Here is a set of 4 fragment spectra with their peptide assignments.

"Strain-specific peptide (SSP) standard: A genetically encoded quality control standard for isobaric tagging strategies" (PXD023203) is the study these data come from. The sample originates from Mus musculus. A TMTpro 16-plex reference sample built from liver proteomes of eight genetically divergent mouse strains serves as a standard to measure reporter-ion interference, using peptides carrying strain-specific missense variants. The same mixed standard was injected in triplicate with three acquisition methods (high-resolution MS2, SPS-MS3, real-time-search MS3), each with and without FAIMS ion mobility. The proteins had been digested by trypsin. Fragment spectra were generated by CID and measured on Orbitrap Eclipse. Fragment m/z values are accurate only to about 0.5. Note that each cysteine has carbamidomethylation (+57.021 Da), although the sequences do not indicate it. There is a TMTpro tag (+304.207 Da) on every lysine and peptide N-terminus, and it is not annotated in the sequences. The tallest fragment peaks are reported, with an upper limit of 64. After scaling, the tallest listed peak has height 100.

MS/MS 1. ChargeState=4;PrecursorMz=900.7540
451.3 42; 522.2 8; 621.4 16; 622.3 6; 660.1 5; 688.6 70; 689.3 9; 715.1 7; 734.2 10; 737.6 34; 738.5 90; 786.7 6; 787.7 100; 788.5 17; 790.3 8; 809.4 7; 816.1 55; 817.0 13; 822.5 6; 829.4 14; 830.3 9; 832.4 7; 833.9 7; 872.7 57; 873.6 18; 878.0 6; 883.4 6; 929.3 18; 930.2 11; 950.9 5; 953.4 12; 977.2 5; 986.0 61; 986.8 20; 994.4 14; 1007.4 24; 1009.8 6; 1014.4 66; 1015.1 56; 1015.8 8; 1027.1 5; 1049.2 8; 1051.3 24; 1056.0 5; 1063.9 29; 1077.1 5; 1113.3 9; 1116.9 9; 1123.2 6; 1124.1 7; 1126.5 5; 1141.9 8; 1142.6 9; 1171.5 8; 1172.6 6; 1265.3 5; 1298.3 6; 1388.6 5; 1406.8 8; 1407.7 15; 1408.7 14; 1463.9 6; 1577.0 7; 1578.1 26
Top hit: TQDVEYMFGVVGIPVTEIALAAQELGIK, 0.90
Mods: only the fixed ones; Precursor neutral mass: 3598.987 Da
Identified fragments:
y1 451.3
y3 or a3 621.4
b9++ 688.6
b11++ 787.7
b12++ 816.1
b13++ 872.7
y15++ 929.3
y16++ 986.0
y17++ 1014.4
y18++ 1063.9
y19++ 1113.3
y20++ 1141.9
b18++ 1142.6
b7 1171.5
b7 isotope 1172.6

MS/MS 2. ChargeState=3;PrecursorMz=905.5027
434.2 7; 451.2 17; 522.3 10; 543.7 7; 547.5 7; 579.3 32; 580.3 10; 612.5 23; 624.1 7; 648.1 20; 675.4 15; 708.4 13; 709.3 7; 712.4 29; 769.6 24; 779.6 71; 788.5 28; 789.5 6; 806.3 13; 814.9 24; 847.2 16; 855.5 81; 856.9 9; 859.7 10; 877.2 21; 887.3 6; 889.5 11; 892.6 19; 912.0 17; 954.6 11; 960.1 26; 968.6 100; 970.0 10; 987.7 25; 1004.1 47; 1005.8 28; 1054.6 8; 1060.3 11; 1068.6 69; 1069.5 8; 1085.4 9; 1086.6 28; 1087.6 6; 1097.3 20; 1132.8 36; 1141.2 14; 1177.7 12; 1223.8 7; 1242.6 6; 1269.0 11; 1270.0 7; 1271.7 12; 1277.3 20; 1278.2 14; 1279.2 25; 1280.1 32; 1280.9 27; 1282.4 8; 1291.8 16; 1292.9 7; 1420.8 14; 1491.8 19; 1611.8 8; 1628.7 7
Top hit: EIGAIAQVHAENGDLIAEGAK, 0.99
Mods: only the fixed ones; Precursor neutral mass: 2713.486 Da
Identified fragments:
b1 434.2
y1 451.2
y2 522.3
b2 547.5
y3 579.3
y3 isotope 580.3
b9++ 612.5
b10++ 648.1
b4 675.4
y4 708.4
y4 isotope 709.3
b11++ 712.4
b12++ 769.6
y5 779.6
b5 788.5
b5 isotope 789.5
y13++ 814.9
b14++ 855.5
b6 859.7
y6 892.6
b15++ 912.0
b16++ 968.6
b7 987.7
b17++ 1004.1
y7 1005.8
b18++ 1068.6
b8 1086.6
b8 isotope 1087.6
b19++ 1097.3
b20++ 1132.8
y20++ 1141.2
y9 1177.7
b9 1223.8
y10 1291.8
y10 isotope 1292.9
y11 1420.8
y12 1491.8
y13-NH3 1611.8
y13 1628.7

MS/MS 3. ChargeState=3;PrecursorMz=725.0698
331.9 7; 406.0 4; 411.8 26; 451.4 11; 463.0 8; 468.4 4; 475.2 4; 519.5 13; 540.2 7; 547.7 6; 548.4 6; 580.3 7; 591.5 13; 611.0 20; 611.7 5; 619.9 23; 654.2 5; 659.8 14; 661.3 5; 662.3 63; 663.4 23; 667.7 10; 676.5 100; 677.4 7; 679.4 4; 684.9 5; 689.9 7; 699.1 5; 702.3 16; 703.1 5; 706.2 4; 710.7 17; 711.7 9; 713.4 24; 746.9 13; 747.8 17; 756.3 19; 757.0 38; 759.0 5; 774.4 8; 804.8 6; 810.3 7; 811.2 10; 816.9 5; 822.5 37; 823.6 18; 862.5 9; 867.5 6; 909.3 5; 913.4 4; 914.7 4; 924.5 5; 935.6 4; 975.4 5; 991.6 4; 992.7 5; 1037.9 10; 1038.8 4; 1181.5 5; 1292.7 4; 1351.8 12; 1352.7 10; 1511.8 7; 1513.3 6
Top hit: SAYALGGLGSGICPNK, 0.99
Mods: only the fixed ones; Precursor neutral mass: 2172.188 Da
Identified fragments:
y3++ 331.9
y4++ 411.8
y1 451.4
y5++ 468.4
b8++ 519.5
b10++ 591.5
b11-H2O++ 611.0
b11++ 619.9
y10++ 654.2
y3 662.3
y3 isotope 663.4
b12-H2O++ 667.7
b12++ 676.5
b4-H2O 679.4
b13-H2O++ or b13-NH3++ 747.8
b13++ 756.3
y13++ 774.4
b5 810.3
y4 822.5
y4 isotope 823.6
b6 867.5
b7 924.5
y5 935.6
y6 992.7
b10 1181.5
b12 1351.8
b12 isotope 1352.7
b13 1511.8

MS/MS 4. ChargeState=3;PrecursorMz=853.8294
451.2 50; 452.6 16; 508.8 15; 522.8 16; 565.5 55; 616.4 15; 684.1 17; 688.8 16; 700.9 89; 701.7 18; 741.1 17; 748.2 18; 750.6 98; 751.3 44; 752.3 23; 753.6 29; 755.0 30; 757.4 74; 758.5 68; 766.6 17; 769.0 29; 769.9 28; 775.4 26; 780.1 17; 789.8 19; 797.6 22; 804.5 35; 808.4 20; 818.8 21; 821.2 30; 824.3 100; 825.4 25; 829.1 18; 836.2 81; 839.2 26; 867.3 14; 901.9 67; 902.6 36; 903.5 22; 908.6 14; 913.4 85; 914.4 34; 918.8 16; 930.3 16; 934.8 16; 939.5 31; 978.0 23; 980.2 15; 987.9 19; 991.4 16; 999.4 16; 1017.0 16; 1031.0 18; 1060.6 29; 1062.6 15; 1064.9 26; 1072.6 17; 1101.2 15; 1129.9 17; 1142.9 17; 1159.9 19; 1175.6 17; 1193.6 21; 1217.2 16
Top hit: DQLLELIGDVVFGVPSVIVSR, 0.90
Mods: only the fixed ones; Precursor neutral mass: 2558.466 Da
Identified fragments:
b10++ 700.9
b11++ 750.6
y7 757.4
b12++ 824.3
y16++ 829.1
b14++ 901.9
y9 913.4
y9 isotope 914.4
y10 1060.6